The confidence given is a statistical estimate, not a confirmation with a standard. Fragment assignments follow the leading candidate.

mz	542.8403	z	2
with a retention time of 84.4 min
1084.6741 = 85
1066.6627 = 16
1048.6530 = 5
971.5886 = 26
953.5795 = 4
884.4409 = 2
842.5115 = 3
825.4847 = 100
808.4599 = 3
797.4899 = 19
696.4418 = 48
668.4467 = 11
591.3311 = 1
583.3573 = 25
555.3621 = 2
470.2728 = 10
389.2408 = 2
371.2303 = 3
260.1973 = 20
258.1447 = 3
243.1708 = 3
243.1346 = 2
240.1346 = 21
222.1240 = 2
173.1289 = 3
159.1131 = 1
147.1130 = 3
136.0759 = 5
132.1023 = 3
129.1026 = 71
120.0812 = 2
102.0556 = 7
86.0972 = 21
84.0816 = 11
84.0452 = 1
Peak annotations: 132.10 (y1+), 260.20 (y2+), 389.24 (y3+), 470.27 (b4+), 583.36 (b5+), 696.44 (b6+), 825.48 (b7+), 953.58 (b8+), 243.17 (y2-NH3+), 371.23 (y3-H2O+), 808.46 (b7-NH3+), 555.36 (a5+), 668.45 (a6+), 797.49 (a7+), 1084.67 (precursor+), 240.13 (internal EK-H2O), 243.13 (internal IE), 258.14 (internal EK), 84.05 (immonium E-H2O), 84.08 (immonium K-NH3), 86.10 (immonium L/I), 102.06 (immonium E)
Candidates, best first: {"RAIELLEKL": "possible, 60%", "LARLELELK": "unlikely, 35%"}
The evidence is split between these peptides.
Observed mass: 1083.666 Da

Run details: Material from Homo sapiens was analysed. Sample conditions: material: ovarian tumor tissue; clinical group: high-grade serous ovarian carcinoma; extract: MHC class I immunoprecipitated peptides (W6/32). These peptides were analyzed without prior protease digestion. The data come from Q Exactive HF.